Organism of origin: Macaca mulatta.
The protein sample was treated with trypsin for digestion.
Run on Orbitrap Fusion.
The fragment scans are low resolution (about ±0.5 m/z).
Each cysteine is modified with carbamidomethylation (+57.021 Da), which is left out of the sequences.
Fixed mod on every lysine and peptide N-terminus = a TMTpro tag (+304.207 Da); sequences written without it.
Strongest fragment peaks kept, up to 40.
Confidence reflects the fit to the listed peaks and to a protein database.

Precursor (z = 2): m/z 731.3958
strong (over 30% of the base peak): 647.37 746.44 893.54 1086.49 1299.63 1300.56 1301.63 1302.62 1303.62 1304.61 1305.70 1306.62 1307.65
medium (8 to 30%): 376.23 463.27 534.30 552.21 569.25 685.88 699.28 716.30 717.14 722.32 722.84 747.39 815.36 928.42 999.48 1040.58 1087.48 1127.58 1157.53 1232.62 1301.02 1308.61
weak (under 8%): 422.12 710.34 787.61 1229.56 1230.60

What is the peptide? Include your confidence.
#1 ASALVFFSCR (0.99)

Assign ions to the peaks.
[(376.23, "b1"), (422.12, "y3"), (463.27, "b2"), (534.30, "b3"), (552.21, "y4-NH3"), (569.25, "y4"), (647.37, "b4"), (699.28, "y5-NH3"), (716.30, "y5"), (717.14, "y5 isotope"), (722.32, "precursor-H2O++"), (746.44, "b5"), (747.39, "b5 isotope"), (815.36, "y6"), (893.54, "b6"), (928.42, "y7"), (999.48, "y8"), (1040.58, "b7"), (1086.49, "y9"), (1087.48, "y9 isotope"), (1127.58, "b8")]

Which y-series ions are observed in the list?
y3, y4, y5, y6, y7, y8 and y9.

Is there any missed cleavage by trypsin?
None were missed.

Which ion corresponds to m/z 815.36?
Ion y6 is the peak at m/z 815.36: the last 6 residues (VFFSCR), charge 1+.